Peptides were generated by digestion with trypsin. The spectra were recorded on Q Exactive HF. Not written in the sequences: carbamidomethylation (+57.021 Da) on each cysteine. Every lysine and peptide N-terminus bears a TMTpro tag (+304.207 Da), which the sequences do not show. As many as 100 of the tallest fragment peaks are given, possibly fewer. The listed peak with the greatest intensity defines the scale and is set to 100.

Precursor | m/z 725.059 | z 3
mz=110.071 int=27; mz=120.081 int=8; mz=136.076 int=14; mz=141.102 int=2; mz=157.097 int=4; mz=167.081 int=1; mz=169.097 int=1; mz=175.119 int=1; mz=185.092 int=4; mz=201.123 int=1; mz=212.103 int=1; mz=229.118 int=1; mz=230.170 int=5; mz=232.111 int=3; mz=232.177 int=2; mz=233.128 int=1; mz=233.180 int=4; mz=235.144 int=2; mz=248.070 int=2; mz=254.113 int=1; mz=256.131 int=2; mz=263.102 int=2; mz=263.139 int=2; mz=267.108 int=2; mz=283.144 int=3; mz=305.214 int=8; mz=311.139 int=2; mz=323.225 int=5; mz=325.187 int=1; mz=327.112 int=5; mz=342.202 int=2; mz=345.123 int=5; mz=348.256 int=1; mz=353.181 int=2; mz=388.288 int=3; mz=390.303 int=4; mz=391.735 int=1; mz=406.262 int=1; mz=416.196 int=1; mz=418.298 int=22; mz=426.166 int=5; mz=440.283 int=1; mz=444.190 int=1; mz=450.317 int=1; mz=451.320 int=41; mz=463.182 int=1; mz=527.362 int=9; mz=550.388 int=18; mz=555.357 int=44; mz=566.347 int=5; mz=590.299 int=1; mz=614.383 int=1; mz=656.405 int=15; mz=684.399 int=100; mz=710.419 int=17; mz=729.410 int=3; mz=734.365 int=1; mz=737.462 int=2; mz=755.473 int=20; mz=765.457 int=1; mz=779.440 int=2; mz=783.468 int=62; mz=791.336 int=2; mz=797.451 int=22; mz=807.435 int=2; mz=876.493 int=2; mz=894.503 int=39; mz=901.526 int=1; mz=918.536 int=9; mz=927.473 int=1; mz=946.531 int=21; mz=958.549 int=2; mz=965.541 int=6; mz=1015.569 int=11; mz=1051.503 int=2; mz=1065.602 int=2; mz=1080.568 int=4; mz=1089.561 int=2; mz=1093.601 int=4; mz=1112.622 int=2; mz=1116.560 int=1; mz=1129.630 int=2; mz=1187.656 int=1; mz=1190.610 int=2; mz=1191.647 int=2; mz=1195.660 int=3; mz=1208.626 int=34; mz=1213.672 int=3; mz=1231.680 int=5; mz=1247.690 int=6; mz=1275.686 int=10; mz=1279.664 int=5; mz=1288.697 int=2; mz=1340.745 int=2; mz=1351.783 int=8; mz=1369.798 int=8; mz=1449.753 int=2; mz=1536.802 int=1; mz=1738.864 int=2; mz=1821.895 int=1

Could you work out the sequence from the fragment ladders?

Precursor: m/z 725.059; charge: 3+; neutral mass: 2172.155 Da.

y series from the C-terminal end, starting value H2O + H+ (19.018):
y1 451.320: +432.302 = K(+304.21)
y2 550.388: +99.068 = V
y3 710.419: +160.031 = C(+57.02)
y4 797.451: +87.032 = S
y5 894.503: +97.052 = P
y6 965.541: +71.038 = A
y7 1080.568: +115.027 = D
Gap from the last y ion to MH+: 1092.59 = a gap, left open

b ions: N-terminus first, starting mass one proton (1.007):
b1 418.298: +417.291 = L/I with the terminal +304.21
b2 555.357: +137.059 = H
b3 684.399: +129.042 = perhaps E
b4 783.468: +99.069 = V
b5 946.531: +163.063 = Y
b6 1093.601: +147.070 = F
b7 1208.626: +115.025 = D
b8 1279.664: +71.038 = A

Reading, N- to C-terminus: LH[gap 129.042]VYFDAPSCVK (unresolved stretches are given as masses). L is written for L/I.

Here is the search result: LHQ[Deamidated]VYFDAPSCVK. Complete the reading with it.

- Q[Deamidated]: calculated 129.043, observed 129.042
The whole peptide comes to 2172.153 Da, against 2172.155 measured.

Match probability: 99%
Peak assignments: y1 451.320, y2 550.388, y3 710.419, y4 797.451, y5 894.503, y6 965.541, y7 1080.568, b1 418.298, b2 555.357, b3 684.399, b4 783.468, b5 946.531, b6 1093.601, b7 1208.626, b8 1279.664, y4-H2O 779.440, y5-H2O 876.493, b4-H2O 765.457, b7-H2O 1190.610, a1 390.303, a2 527.362, a3 656.405, a4 755.473, a5 918.536, a6 1065.602, internal AP-CO 141.102, internal PS-CO 157.097, internal PS-H2O 167.081, internal AP 169.097, internal PS 185.092, internal Q[Deamidated]V-CO 201.123, internal Q[Deamidated]V 229.118, internal VY-CO 235.144, internal SC 248.070, internal APS 256.131, internal FD 263.102, internal VY 263.139, internal HQ[Deamidated] 267.108, internal YF-CO 283.144, internal YF 311.139, internal PSC-H2O 327.112, internal PSC 345.123, internal YFD 426.166, internal PSCV 444.190, Imm-H 110.071, Imm-F 120.081, Imm-Y 136.076, intact tag 305.214